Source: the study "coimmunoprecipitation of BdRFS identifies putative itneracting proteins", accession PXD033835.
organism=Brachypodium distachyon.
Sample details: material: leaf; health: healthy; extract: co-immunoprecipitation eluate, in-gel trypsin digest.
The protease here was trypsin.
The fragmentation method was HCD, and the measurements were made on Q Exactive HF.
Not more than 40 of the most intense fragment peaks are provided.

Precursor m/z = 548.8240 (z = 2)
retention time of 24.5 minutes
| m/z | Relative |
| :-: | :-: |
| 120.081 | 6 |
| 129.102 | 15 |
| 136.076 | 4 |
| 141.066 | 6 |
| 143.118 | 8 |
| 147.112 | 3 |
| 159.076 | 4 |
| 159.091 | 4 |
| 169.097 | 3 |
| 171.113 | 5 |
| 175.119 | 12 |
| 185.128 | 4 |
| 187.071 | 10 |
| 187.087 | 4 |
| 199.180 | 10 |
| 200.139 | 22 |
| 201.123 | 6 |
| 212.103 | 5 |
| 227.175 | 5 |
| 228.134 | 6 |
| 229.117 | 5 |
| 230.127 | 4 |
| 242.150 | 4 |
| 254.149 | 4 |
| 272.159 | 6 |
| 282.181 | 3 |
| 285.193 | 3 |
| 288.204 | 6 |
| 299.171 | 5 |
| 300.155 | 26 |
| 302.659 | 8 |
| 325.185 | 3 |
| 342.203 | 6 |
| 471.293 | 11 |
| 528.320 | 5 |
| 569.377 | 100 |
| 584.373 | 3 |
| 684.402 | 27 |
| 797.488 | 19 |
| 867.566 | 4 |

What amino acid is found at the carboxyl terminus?
Arginine (R).

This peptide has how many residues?
10 residues in total.

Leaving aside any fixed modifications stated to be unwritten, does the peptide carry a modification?
Modifications to report: none.

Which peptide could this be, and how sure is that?
ADILDPALLR
ID confidence: 99%
Lower-ranked matches: none close

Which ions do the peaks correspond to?
159.076  a2
169.097  internal PA
175.119  y1
185.128  internal AL
187.071  b2
199.180  internal IL-28
201.123  internal DI-28
227.175  internal IL
229.117  internal DI
272.159  a3
282.181  internal PAL
285.193  y5^2
288.204  y2
300.155  b3
342.203  internal DIL
569.377  y5
684.402  y6
797.488  y7

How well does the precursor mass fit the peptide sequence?
Expected m/z 548.8217; deviation +4.2 ppm.

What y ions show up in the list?
y1, y2, y5, y6 and y7.